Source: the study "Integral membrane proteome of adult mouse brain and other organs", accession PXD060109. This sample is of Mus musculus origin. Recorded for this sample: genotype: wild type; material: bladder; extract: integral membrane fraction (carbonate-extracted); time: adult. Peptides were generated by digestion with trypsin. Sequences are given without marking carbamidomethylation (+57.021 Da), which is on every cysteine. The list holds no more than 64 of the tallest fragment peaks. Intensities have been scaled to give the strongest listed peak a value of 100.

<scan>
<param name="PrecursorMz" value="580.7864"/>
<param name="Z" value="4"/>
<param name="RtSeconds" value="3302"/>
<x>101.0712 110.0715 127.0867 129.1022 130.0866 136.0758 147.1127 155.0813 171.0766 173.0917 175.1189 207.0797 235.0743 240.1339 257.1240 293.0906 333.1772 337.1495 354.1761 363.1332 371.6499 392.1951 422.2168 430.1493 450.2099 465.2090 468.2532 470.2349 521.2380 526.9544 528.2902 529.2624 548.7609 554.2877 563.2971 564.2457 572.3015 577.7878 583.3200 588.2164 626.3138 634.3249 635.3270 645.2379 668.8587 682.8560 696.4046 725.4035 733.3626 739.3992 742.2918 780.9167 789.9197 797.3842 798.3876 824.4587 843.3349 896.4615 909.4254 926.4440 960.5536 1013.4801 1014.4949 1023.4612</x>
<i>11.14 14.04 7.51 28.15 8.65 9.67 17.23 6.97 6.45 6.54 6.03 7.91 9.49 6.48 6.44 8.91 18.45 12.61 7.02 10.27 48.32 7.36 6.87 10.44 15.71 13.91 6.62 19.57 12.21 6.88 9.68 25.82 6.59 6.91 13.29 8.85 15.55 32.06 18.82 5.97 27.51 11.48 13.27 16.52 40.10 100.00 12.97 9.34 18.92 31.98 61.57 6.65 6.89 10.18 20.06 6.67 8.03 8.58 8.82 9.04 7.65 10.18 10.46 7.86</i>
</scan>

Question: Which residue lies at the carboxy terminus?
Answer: C, cysteine.

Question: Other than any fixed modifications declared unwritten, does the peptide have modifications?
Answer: Yes, this peptide carries cyclisation to pyroglutamate on the N-terminus.

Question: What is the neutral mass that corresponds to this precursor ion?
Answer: 2319.116 Da = 4 × (m/z − 1.00728).

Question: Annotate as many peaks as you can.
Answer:
y2	293.0906
y3	430.1493
y5	588.2164
y6	645.2379
y7	742.2918
y7²⁺	371.6499
y8	843.3349
b2	240.1339
b10²⁺	529.2624
b11²⁺	577.7878
b12²⁺	626.3138
b13²⁺	682.8560
b14²⁺	739.3992
b15²⁺	789.9197
b15³⁺	526.9544
y7-NH3²⁺	363.1332
b15-H2O²⁺	780.9167
int. PG-CO	127.0867
int. PG	155.0813
int. PGSAH	450.2099
immonium Q	101.0712
immonium H	110.0715

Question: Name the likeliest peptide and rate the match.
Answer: [Gln->pyro-Glu]-QKPSHRPGEGPPLITPGSAHNC (99%)
Likely interfering peptide: M[Oxidation]SQYLENMK (2+, m/z 580.26): y1 147.1127, b2 235.0743, y3 392.1951, y4 521.2380, y5 634.3249, y6 797.3842